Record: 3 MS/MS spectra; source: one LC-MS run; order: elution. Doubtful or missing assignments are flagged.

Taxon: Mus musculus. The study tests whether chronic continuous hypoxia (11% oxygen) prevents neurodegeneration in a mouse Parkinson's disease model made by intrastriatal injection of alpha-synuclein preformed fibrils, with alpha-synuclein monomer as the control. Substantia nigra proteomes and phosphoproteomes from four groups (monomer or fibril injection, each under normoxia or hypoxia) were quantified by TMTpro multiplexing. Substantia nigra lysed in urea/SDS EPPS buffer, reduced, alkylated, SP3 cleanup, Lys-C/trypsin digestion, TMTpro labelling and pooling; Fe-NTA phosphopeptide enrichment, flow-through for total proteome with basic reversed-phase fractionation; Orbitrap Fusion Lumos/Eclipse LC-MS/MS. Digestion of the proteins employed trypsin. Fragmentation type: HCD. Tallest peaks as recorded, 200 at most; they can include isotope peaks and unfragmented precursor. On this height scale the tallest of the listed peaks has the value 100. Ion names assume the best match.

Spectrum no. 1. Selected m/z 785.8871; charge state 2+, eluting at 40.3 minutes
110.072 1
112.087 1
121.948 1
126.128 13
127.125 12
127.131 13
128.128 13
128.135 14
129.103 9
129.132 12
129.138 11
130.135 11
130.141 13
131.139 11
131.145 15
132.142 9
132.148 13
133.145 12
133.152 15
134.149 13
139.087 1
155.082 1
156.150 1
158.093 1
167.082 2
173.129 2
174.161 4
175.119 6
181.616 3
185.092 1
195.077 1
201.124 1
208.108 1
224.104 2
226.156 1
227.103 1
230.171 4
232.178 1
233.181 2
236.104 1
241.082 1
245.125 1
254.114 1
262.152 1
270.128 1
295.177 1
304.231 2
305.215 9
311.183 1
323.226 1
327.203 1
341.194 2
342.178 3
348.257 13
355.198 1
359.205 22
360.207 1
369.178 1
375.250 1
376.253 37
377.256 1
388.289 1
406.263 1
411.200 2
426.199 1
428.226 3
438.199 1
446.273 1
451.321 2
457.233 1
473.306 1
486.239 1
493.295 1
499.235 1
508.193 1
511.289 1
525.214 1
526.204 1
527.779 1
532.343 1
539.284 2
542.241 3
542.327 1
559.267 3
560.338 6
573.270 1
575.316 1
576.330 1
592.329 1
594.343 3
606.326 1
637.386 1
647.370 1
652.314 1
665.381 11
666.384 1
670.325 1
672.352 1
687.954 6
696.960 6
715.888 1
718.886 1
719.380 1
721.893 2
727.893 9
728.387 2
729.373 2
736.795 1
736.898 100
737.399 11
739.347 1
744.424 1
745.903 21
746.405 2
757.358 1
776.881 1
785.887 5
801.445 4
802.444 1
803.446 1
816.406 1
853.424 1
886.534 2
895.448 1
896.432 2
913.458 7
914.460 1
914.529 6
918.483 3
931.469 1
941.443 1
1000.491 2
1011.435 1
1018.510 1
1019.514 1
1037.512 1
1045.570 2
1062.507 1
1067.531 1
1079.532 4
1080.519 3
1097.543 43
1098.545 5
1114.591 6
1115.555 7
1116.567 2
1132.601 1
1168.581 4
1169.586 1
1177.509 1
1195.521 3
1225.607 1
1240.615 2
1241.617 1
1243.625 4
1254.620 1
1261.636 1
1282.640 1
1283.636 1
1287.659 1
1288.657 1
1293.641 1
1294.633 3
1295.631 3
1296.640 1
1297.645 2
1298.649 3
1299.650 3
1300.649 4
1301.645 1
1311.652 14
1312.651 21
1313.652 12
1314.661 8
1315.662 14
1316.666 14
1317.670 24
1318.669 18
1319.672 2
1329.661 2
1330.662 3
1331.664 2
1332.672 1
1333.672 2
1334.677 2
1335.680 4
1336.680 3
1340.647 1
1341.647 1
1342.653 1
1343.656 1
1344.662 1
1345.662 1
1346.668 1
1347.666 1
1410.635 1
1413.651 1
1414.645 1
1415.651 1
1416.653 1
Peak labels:
| m/z | ion |
|---|---|
| 112.087 | imm. R-NH3 |
| 126.128 | reporter |
| 127.125 | reporter |
| 127.131 | reporter |
| 128.128 | reporter |
| 128.135 | reporter |
| 129.132 | reporter |
| 129.138 | reporter |
| 130.135 | reporter |
| 130.141 | reporter |
| 131.139 | reporter |
| 131.145 | reporter |
| 132.142 | reporter |
| 132.148 | reporter |
| 133.145 | reporter |
| 133.152 | reporter |
| 134.149 | reporter |
| 158.093 | y1-NH3 |
| 167.082 | int PS-H2O |
| 175.119 | y1 |
| 185.092 | int PS |
| 245.125 | y2-NH3 |
| 262.152 | y2 |
| 305.215 | tag ion |
| 341.194 | y3-H2O |
| 342.178 | y3-NH3 |
| 348.257 | a1 |
| 355.198 | int PSGL |
| 359.205 | y3 |
| 360.207 | y3 isotope |
| 369.178 | int PSPS |
| 376.253 | b1 |
| 377.256 | b1 isotope |
| 426.199 | int PSPSG |
| 428.226 | y4-H3PO4 |
| 457.233 | y9-H3PO4++ |
| 473.306 | b2 |
| 486.239 | int PSGLM |
| 508.193 | y4-H2O |
| 526.204 | y4 |
| 532.343 | a3 |
| 539.284 | int PSPSGL |
| 542.327 | b3-H2O |
| 559.267 | y5-H3PO4 |
| 560.338 | b3 |
| 672.352 | y6-H3PO4 |
| 729.373 | y7-H3PO4 |
| 736.898 | precursor-H3PO4++ |
| 737.399 | precursor-H3PO4++ isotope |
| 744.424 | b5 |
| 776.881 | precursor-H2O++ |
| 785.887 | precursor++ |
| 801.445 | b6 |
| 802.444 | b6 isotope |
| 803.446 | b6 2nd isotope |
| 816.406 | y8-H3PO4 |
| 886.534 | a7 |
| 913.458 | y9-H3PO4 |
| 914.460 | y9-H3PO4 isotope |
| 914.529 | b7 |
| 1000.491 | y10-H3PO4 |
| 1011.435 | y9 |
| 1045.570 | b8 |
| 1097.543 | y11-H3PO4 |
| 1098.545 | y11-H3PO4 isotope |
| 1114.591 | b9-H3PO4 |
| 1177.509 | y11-H2O |
| 1195.521 | y11 |
Top candidate: (+304.21)-APSPSGLMS(+79.97)PSR (prob. 0.99)
Molecular formula: C57[13C]7H109N16[15N]2O23PS
Calculated mass: 1569.7547 Da
Bonds covered: 10 of 11

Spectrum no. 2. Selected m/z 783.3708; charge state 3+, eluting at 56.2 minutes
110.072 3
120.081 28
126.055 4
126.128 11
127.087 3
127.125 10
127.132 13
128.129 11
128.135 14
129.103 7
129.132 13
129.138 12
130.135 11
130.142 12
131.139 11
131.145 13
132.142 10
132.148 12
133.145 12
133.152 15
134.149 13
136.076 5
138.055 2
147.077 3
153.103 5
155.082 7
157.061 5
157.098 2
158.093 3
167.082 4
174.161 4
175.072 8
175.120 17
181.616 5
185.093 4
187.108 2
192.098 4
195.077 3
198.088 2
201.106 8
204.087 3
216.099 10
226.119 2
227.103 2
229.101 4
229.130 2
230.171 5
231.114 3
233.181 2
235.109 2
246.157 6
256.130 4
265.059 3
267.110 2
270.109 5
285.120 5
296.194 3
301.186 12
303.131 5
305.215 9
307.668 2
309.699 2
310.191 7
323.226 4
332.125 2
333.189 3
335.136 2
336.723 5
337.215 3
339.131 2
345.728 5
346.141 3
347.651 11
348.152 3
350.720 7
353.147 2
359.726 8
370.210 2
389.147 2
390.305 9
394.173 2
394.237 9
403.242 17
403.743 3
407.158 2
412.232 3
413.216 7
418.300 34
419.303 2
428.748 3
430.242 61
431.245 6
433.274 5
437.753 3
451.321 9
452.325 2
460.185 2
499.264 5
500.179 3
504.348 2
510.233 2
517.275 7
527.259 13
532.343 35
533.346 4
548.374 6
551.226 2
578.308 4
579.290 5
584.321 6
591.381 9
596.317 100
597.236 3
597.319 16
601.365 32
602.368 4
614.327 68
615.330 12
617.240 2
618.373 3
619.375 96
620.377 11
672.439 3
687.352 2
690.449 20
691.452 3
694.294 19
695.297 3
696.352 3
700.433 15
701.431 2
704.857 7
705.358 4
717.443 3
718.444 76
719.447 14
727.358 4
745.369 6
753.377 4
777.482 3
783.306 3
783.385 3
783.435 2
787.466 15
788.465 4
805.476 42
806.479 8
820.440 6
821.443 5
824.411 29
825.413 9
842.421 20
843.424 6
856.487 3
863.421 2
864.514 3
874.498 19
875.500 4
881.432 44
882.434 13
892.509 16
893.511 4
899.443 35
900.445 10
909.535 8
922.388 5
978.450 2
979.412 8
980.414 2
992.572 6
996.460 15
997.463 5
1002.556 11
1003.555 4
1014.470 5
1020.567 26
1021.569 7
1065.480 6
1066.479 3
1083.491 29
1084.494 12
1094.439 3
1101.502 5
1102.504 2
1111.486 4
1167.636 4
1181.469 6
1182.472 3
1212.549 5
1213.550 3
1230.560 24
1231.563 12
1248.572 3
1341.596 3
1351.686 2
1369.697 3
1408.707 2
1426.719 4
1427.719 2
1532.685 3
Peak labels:
| m/z | ion |
|---|---|
| 120.081 | imm. F |
| 126.128 | reporter |
| 127.087 | int GP-CO |
| 127.125 | reporter |
| 127.132 | reporter |
| 128.129 | reporter |
| 128.135 | reporter |
| 129.132 | reporter |
| 129.138 | reporter |
| 130.135 | reporter |
| 130.142 | reporter |
| 131.139 | reporter |
| 131.145 | reporter |
| 132.142 | reporter |
| 132.148 | reporter |
| 133.145 | reporter |
| 133.152 | reporter |
| 134.149 | reporter |
| 147.077 | int SS-CO |
| 155.082 | int GP |
| 157.061 | int SS-H2O |
| 157.098 | int PS-CO |
| 158.093 | y1-NH3 |
| 167.082 | int PS-H2O |
| 175.072 | int SS |
| 175.120 | y1 |
| 185.093 | int PS |
| 187.108 | int SV |
| 198.088 | int SQ-H2O |
| 201.106 | int PM-CO |
| 216.099 | int SQ |
| 229.101 | int PM |
| 229.130 | y2-NH3 |
| 235.109 | int FS |
| 246.157 | y2 |
| 256.130 | int PSA |
| 265.059 | int PS(+79.97) |
| 270.109 | int DGP |
| 285.120 | int SSQ-H2O |
| 303.131 | int SSQ |
| 305.215 | tag ion |
| 333.189 | y3 |
| 347.651 | y6++ |
| 348.152 | y6++ isotope |
| 390.305 | a1 |
| 407.158 | int FSDG |
| 412.232 | y4-H2O |
| 413.216 | y4-NH3 |
| 418.300 | b1 |
| 419.303 | b1 isotope |
| 430.242 | y4 |
| 431.245 | y4 isotope |
| 499.264 | y5-H3PO4 |
| 504.348 | a2 |
| 532.343 | b2 |
| 533.346 | b2 isotope |
| 591.381 | a3 |
| 596.317 | y6-H3PO4 |
| 597.236 | y5 |
| 597.319 | y6-H3PO4 isotope |
| 601.365 | b3-H2O |
| 602.368 | b3-H2O isotope |
| 619.375 | b3 |
| 620.377 | b3 isotope |
| 690.449 | a4 |
| 691.452 | a4 isotope |
| 694.294 | y6 |
| 695.297 | y6 isotope |
| 700.433 | b4-H2O |
| 701.431 | b4-H2O isotope |
| 718.444 | b4 |
| 719.447 | b4 isotope |
| 727.358 | y7-H3PO4 |
| 777.482 | a5 |
| 787.466 | b5-H2O |
| 788.465 | b5-H2O isotope |
| 805.476 | b5 |
| 806.479 | b5 isotope |
| 824.411 | y8-H3PO4 |
| 825.413 | y8-H3PO4 isotope |
| 864.514 | a6 |
| 874.498 | b6-H2O |
| 875.500 | b6-H2O isotope |
| 881.432 | y9-H3PO4 |
| 882.434 | y9-H3PO4 isotope |
| 892.509 | b6 |
| 893.511 | b6 isotope |
| 922.388 | y8 |
| 979.412 | y9 |
| 980.414 | y9 isotope |
| 992.572 | a7 |
| 996.460 | y10-H3PO4 |
| 997.463 | y10-H3PO4 isotope |
| 1002.556 | b7-H2O |
| 1003.555 | b7-H2O isotope |
| 1020.567 | b7 |
| 1021.569 | b7 isotope |
| 1083.491 | y11-H3PO4 |
| 1084.494 | y11-H3PO4 isotope |
| 1094.439 | y10 |
| 1167.636 | b8 |
| 1181.469 | y11 |
| 1182.472 | y11 isotope |
| 1230.560 | y12-H3PO4 |
| 1231.563 | y12-H3PO4 isotope |
| 1351.686 | b10-H2O |
| 1369.697 | b10 |
| 1408.707 | b11-H2O |
| 1426.719 | b11 |
| 1427.719 | b11 isotope |
| 1532.685 | y15-H3PO4 |
Top candidate: (+304.21)-INSVSSQFSDGPMPS(+79.97)PSAR (prob. 0.98)
Molecular formula: C90[13C]7H156N25[15N]2O36PS
Calculated mass: 2347.0840 Da
Bonds covered: 17 of 18

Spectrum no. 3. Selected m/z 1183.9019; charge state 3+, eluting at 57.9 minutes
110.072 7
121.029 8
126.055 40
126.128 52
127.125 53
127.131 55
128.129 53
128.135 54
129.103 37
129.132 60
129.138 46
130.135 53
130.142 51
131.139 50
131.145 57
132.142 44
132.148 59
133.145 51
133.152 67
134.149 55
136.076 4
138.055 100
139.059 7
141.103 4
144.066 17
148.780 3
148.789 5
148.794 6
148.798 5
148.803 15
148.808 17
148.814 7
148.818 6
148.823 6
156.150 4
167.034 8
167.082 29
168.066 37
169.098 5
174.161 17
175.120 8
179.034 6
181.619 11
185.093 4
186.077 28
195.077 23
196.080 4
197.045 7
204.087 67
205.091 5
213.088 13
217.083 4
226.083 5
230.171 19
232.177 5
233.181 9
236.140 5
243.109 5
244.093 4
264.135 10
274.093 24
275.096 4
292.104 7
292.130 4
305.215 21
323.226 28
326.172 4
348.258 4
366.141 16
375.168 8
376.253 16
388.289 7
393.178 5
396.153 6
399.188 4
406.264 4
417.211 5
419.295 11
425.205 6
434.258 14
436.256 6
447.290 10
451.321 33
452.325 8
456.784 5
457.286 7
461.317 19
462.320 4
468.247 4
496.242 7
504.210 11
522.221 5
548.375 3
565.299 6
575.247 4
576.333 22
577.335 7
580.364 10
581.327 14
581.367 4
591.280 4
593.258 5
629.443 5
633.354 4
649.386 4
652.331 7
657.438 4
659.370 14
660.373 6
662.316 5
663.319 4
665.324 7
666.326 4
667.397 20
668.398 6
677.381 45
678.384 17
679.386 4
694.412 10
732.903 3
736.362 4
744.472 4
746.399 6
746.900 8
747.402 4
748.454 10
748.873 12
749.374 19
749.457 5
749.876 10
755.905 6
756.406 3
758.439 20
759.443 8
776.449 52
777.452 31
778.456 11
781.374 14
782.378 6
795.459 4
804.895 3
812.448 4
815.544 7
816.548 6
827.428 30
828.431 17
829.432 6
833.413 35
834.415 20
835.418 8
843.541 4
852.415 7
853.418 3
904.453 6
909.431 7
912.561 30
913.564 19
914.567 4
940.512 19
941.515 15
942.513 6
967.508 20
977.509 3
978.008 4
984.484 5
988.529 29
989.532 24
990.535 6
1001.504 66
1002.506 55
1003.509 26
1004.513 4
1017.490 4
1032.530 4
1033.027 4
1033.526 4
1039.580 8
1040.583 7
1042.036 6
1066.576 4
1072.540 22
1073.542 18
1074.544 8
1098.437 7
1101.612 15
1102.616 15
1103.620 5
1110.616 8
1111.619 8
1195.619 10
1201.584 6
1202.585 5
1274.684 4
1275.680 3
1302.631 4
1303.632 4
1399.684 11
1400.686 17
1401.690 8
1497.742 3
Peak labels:
| m/z | ion |
|---|---|
| 126.128 | reporter |
| 127.125 | reporter |
| 127.131 | reporter |
| 128.129 | reporter |
| 128.135 | reporter |
| 129.132 | reporter |
| 129.138 | reporter |
| 130.135 | reporter |
| 130.142 | reporter |
| 131.139 | reporter |
| 131.145 | reporter |
| 132.142 | reporter |
| 132.148 | reporter |
| 133.145 | reporter |
| 133.152 | reporter |
| 134.149 | reporter |
| 136.076 | imm. Y |
| 305.215 | tag ion |
| 451.321 | y1 |
| 452.325 | y1 isotope |
| 456.784 | b6-H3PO4++ |
| 461.317 | b1 |
| 462.320 | b1 isotope |
| 580.364 | y2 |
| 581.367 | y2 isotope |
| 629.443 | a3 |
| 649.386 | y3-H2O |
| 657.438 | b3 |
| 667.397 | y3 |
| 668.398 | y3 isotope |
| 744.472 | b4 |
| 748.873 | b11++ |
| 749.374 | b11++ isotope |
| 749.876 | b11++ 2nd isotope |
| 815.544 | a5 |
| 816.548 | a5 isotope |
| 827.428 | y4 |
| 828.431 | y4 isotope |
| 829.432 | y4 2nd isotope |
| 843.541 | b5 |
| 904.453 | b14-H3PO4++ |
| 912.561 | b6-H3PO4 |
| 913.564 | b6-H3PO4 isotope |
| 914.567 | b6-H3PO4 2nd isotope |
| 940.512 | y5 |
| 941.515 | y5 isotope |
| 942.513 | y5 2nd isotope |
| 1039.580 | y6 |
| 1040.583 | y6 isotope |
| 1110.616 | y7 |
| 1111.619 | y7 isotope |
Top candidate: (+304.21)-RPVSVS(+79.97)PSSSQEIS(+79.97)ENQYAVIC(+57.02)SEK(+304.21) (prob. 0.60); alternatively (+304.21)-RPVSVS(+79.97)PSS(+79.97)SQEISENQYAVIC(+57.02)SEK(+304.21) (prob. 0.05); alternatively (+304.21)-RPVSVS(+79.97)PSSS(+79.97)QEISENQYAVIC(+57.02)SEK(+304.21) (prob. 0.05); alternatively (+304.21)-RPVSVS(+79.97)PS(+79.97)SSQEISENQYAVIC(+57.02)SEK(+304.21) (prob. 0.05)
Localization is not certain.